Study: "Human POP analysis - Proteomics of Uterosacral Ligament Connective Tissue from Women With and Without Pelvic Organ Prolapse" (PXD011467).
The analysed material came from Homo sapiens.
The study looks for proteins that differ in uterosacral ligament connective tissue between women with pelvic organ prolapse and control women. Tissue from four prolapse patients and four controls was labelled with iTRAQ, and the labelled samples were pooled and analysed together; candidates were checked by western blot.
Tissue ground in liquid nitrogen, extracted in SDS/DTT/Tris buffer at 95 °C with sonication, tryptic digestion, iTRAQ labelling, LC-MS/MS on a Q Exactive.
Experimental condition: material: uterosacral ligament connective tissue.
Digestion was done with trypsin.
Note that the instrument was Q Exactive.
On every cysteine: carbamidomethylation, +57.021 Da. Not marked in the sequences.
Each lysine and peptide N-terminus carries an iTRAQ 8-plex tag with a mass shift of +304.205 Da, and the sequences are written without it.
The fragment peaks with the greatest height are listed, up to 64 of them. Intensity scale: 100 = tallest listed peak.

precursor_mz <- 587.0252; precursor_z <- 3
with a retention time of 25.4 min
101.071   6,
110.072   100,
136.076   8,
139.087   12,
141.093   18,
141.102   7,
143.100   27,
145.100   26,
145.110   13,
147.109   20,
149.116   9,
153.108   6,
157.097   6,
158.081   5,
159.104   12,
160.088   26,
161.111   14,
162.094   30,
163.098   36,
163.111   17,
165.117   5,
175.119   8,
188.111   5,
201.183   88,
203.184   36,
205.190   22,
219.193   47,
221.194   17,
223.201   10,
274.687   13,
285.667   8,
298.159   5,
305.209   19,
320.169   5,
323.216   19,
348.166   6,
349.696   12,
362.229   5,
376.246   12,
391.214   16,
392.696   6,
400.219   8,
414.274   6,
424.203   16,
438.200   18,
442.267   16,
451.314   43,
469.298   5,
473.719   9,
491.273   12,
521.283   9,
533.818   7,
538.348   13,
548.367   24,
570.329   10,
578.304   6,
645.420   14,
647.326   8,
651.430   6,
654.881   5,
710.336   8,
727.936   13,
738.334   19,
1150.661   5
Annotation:
m/z 451.314: y1
m/z 376.246: b1
m/z 469.298: b3^2
m/z 533.818: b4^2
m/z 654.881: b6^2
m/z 305.209: cleaved tag
Candidates:
  AKEELEK [high]
PTMs: only the fixed ones | Formula: C57[13C]21H135N18[15N]3O23 | Precursor error: -6.7 ppm | Explained intensity: 9% | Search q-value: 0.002 | Taxon: Homo sapiens | Precursor neutral mass: 1758.054 Da | Order taken from the database: K2-E3, L5-E6